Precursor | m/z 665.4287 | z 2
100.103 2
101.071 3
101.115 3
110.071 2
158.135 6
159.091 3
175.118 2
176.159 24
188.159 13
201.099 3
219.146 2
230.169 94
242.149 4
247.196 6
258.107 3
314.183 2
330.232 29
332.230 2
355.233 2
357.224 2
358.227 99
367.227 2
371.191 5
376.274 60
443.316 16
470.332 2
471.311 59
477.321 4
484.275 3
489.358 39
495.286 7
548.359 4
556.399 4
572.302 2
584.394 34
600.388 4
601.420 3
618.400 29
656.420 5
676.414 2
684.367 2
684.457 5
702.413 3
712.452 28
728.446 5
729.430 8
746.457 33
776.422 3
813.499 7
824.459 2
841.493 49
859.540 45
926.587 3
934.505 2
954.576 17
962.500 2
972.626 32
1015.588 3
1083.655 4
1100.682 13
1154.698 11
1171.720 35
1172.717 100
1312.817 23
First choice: (+229.16)-QILQEIK(+229.16)
Assignment confidence: moderate
Other candidates: (+229.16)-QLLQELK(+229.16) (very weak)
Mass alone cannot separate the I and L versions.
Fragment matches (top candidate):
358.227 b1
230.169 whole tag
376.274 y1
471.311 b2
841.493 b5
859.540 y5
489.358 y2
584.394 b3
746.457 y4
972.626 y6
330.232 a1
618.400 y3
712.452 b4
954.576 b6
443.316 a2
729.430 y4-17
813.499 a5
656.420 precursor-18(2+)
684.457 a4
728.446 y4-18
371.191 LQE internal
556.399 a3
600.388 y3-18
242.149 LQ internal
484.275 ILQE internal
258.107 QE internal
926.587 a6
101.071 imm Q
355.233 ILQ internal
824.459 b5-17

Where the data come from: The sample material stems from Nematostella vectensis. Recorded for this sample: material: decellularized mesoglea (extracellular matrix). The peptides result from digestion with trypsin. The instrument in this experiment was Q Exactive.